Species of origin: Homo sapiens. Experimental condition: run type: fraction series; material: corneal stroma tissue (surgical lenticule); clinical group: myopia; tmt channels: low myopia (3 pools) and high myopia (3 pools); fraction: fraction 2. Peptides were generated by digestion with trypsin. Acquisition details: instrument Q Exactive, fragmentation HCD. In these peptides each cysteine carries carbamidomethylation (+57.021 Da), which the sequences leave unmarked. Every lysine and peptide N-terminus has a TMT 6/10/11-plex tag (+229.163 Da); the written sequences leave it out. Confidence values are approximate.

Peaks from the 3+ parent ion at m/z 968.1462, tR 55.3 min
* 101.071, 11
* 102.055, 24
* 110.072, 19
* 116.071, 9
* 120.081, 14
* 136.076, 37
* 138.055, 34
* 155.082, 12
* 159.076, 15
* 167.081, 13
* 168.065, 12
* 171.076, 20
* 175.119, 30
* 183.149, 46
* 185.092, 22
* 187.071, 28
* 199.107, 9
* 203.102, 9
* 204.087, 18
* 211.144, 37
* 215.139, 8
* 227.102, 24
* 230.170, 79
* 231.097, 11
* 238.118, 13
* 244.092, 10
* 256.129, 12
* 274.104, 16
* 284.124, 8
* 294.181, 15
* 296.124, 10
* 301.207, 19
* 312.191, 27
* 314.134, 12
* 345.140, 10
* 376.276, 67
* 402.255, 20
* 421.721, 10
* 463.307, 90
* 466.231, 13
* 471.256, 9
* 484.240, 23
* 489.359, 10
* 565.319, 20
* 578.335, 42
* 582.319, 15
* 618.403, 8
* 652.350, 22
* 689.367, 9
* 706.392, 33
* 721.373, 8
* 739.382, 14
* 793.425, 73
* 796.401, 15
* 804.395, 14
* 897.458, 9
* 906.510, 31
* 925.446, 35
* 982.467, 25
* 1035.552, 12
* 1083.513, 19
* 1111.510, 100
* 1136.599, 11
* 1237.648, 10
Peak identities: b9+ (1111.510) | y2+ (463.307) | intact tag (230.170) | y5+ (793.425) | y1+ (376.276) | int(PL-CO) (183.149) | y3+ (578.335) | imm Y (136.076) | int(PL) (211.144) | b7+ (925.446) | y4+ (706.392) | y6+ (906.510) | int(GE) (187.071) | int(PLT) (312.191) | b8+ (982.467) | int(EP) (227.102) | imm E (102.055) | int(PLTGD) (484.240) | int(TT-H2O) (185.092) | b4+ (652.350) | b3+ (565.319) | b2+ (402.255) | a9+ (1083.513) | b1+ (301.207) | int(SGE) (274.104) | int(TG) (159.076) | b6+ (796.401) | int(PLT-H2O) (294.181) | b5+ (739.382) | y7+ (1035.552) | int(TE) (231.097) | y8+ (1136.599) | imm Q (101.071) | int(QD) (244.092) | int(TGDA) (345.140) | y9+ (1237.648) | int(EP-CO) (199.107) | y4-NH3+ (689.367) | int(TT) (203.102) | b5-H2O+ (721.373) | int(GEP) (284.124) | int(LT) (215.139)
Match: ATYSSGEGEPLTGDATTELSQDSK, 99%
Calculated monoisotopic mass: 2901.4133 Da | Mass error: +1.2 ppm | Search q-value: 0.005 | Source protein: Collagen alpha-1(XII) chain (COL12A1, Q99715) | Protein positions: 977-1000 | Neutral mass: 2901.417 Da | Termini: one end was not made by the enzyme | Residues whose order the peaks leave open: P10-A15